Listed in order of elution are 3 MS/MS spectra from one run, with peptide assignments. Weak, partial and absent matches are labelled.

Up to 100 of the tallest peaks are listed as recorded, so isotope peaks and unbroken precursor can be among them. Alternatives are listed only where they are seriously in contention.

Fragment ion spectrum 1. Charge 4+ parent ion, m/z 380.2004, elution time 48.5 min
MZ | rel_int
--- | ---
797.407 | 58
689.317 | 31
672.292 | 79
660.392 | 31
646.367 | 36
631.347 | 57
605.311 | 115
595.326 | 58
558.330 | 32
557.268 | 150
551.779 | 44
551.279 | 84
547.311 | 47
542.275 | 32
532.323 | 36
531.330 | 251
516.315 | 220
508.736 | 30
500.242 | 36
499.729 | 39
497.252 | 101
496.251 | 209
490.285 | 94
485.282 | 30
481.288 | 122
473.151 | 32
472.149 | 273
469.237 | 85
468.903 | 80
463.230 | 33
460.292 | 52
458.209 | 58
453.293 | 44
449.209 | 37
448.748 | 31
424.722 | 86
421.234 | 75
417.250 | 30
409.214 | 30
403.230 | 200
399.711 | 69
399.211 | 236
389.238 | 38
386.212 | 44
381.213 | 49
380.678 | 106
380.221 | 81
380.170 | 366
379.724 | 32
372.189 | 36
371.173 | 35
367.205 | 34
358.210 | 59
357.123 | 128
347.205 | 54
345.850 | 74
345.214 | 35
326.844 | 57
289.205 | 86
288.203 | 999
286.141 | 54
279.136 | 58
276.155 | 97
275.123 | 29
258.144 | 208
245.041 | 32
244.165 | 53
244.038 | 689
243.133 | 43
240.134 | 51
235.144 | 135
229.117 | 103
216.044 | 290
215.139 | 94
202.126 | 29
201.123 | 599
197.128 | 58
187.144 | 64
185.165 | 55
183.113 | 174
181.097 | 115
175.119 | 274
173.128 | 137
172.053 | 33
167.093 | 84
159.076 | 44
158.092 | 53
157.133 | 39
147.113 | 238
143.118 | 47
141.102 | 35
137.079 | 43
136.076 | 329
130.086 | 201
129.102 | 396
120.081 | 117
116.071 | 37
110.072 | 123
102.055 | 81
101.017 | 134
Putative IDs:
* [+57.0215]-LDLRDDKDTIEK	0.15
* LDLRD[+57.0215]DKDTIEK	0.10
* LD[+57.0215]LRDDKDTIEK	0.05
* something else	0.70
Fragment annotation for the leading candidate:
102.06: imm(E)
129.10: y1-H2O
130.09: y1-NH3
143.12: a1
147.11: y1
258.14: a2
276.16: y2
286.14: b2
367.21: y6(2+)
389.24: y3
424.72: y7(2+)
490.29: y4
551.28: y9-H2O(2+)
551.78: y9-H2O(2+) iso1
605.31: y5

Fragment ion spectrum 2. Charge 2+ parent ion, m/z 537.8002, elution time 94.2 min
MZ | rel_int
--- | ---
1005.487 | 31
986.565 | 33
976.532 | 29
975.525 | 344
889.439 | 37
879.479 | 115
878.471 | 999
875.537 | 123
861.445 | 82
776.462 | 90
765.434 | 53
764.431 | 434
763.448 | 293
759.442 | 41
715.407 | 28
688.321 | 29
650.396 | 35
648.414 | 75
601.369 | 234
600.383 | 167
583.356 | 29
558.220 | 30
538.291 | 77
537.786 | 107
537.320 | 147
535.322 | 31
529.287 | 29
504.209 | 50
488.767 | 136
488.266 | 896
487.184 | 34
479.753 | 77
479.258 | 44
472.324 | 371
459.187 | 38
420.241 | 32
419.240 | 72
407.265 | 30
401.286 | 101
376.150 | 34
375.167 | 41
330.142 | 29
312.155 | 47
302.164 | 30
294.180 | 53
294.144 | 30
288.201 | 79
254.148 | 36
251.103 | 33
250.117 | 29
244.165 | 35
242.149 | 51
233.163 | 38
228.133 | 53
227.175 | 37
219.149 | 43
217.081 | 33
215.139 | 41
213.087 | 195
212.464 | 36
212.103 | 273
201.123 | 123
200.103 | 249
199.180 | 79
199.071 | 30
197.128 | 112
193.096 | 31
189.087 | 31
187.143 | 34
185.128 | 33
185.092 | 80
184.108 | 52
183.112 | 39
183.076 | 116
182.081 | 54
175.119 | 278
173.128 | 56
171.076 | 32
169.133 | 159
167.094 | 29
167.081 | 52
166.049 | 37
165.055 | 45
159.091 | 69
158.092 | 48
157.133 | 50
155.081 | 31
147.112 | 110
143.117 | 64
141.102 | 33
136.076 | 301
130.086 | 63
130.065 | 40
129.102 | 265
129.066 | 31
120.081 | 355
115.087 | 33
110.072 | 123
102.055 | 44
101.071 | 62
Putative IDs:
* VPN[+0.9840]YQALLR	0.95
PTMs: deamidation on N3 | Elemental formula: C49H79N13O14 | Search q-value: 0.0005 | From protein: Collagen alpha-1(VI) chain (Col6a1, Q04857) | Protein's organism: Mus musculus
Fragment annotation:
101.07: imm(Q)
136.08: imm(Y)
157.13: int AL-CO
158.09: y1-NH3
169.13: a2
175.12: y1
185.09: int PN[+0.9840]-CO
185.13: int AL
197.13: b2
199.18: int LL-CO
200.10: int QA
213.09: int PN[+0.9840]
227.18: int LL
288.20: y2
294.14: b3-H2O
312.16: b3
376.15: int PN[+0.9840]Y
401.29: y3
472.32: y4
479.75: y8-NH3(2+)
488.27: y8(2+)
488.77: y8(2+) iso1
504.21: int PN[+0.9840]YQ
529.29: precursor-NH3(2+)
583.36: y5-NH3
600.38: y5
763.45: y6
861.45: y7-NH3
878.47: y7
879.48: y7 iso1
975.53: y8
976.53: y8 iso1

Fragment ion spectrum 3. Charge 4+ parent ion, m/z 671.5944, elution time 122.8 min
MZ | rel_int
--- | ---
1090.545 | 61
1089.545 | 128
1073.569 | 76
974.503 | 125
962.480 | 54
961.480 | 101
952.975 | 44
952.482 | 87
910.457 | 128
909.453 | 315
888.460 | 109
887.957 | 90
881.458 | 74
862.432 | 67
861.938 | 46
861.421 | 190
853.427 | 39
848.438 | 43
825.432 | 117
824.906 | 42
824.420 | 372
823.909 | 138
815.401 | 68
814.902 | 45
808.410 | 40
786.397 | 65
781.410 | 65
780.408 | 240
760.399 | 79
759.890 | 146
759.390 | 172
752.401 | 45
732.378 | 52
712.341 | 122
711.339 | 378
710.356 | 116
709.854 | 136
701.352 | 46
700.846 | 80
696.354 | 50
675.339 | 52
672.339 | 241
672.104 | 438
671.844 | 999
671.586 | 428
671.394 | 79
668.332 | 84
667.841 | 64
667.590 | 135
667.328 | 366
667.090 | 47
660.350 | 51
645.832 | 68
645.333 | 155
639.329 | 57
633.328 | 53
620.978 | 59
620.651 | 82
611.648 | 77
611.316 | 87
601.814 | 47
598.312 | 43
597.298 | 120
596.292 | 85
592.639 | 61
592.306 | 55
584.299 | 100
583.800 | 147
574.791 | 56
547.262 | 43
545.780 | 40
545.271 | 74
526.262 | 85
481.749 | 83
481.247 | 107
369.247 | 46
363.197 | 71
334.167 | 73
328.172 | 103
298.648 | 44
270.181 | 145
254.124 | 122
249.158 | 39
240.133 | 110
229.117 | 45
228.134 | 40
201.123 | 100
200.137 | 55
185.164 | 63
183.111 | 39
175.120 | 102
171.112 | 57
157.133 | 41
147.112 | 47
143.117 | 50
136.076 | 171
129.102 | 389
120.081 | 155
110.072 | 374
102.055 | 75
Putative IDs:
* [+57.0215]-NRPGNALEKEVESIGAHLNAYSTR	0.60
* something else	0.40
Fragment annotation:
102.06: imm(E)
110.07: imm(H)
136.08: imm(Y)
143.12: int IG-CO
171.11: int IG
175.12: y1
183.11: int SI-H2O
200.14: int LN-CO
201.12: int SI
228.13: int LN
229.12: int EV
298.65: b5(2+)
328.17: b2
334.17: b6(2+)
363.20: y3
481.25: y8(2+)
481.75: y8(2+) iso1
526.26: y4
545.27: y10(2+)
574.79: b10-H2O(2+)
583.80: b10(2+)
584.30: b10(2+) iso1
592.31: y16(3+)
592.64: y16(3+) iso1
596.29: b5
597.30: y5
601.81: y11(2+)
620.65: b17(3+)
633.33: b11(2+)
639.33: a6
645.33: y12(2+)
645.83: y12(2+) iso1
667.09: precursor-H2O(4+)
667.33: b6
668.33: b6 iso1
696.35: b19(3+)
700.85: y13-H2O(2+)
701.35: y13-H2O(2+) iso1
709.85: y13(2+)
710.36: y13(2+) iso1
711.34: y6
712.34: y6 iso1
759.39: y14(2+)
759.89: y14(2+) iso1
780.41: b7
781.41: b7 iso1
814.90: y15-H2O(2+)
815.40: y15-NH3(2+)
823.91: y15(2+)
824.42: y7
853.43: b16-NH3(2+)
861.94: b16(2+)
862.43: b16(2+) iso1
881.46: a8
887.96: y16(2+)
888.46: y16(2+) iso1
909.45: b8
910.46: b8 iso1
952.48: y17(2+)
952.98: y17(2+) iso1
961.48: y8
962.48: y8 iso1
1089.55: y10
1090.55: y10 iso1

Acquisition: The sample was taken from Mus musculus. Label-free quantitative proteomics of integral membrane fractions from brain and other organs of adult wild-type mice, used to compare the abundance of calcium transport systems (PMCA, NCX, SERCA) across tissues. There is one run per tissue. Conditions of this sample: genotype: wild type; material: bladder; extract: integral membrane fraction (carbonate-extracted); time: adult. The proteins underwent trypsin digestion.